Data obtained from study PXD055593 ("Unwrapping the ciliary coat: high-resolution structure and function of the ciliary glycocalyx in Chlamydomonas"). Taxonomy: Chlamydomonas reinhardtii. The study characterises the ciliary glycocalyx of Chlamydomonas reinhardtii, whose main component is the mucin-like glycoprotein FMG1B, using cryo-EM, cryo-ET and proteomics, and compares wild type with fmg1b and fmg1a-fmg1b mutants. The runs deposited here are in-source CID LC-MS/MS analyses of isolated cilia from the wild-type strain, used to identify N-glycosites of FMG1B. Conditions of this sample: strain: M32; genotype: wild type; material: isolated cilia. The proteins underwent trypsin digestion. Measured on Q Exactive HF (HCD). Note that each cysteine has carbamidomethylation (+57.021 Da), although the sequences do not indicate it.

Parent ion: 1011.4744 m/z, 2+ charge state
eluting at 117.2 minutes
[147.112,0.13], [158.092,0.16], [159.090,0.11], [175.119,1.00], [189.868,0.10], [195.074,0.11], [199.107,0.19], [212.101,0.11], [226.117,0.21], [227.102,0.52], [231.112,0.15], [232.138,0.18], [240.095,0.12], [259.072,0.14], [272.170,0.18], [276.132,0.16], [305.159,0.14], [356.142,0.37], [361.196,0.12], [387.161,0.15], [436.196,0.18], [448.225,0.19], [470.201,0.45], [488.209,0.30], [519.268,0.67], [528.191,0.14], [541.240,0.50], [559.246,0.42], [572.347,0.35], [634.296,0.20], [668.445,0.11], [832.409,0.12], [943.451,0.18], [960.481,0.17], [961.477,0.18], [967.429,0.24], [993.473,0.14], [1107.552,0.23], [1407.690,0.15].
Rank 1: QMPEEGDKFQVVDASWR 99%
Molecular formula: C88H132N24O29S
Calculated mass: 2020.9313 Da
Precursor error: +1.5 ppm
Intensity explained: 42%
Bond coverage: 8 of 16
Protein's organism: Chlamydomonas reinhardtii
Interpreted peaks:
175.119,y1
361.196,y2
448.225,y3
519.268,y4
634.296,y5
960.481,y8
1107.552,y9
1407.690,y12
158.092,y1-NH3
943.451,y8-NH3
356.142,PEE internal
528.191,PEEGD internal
159.090,immonium W
961.477,y8+i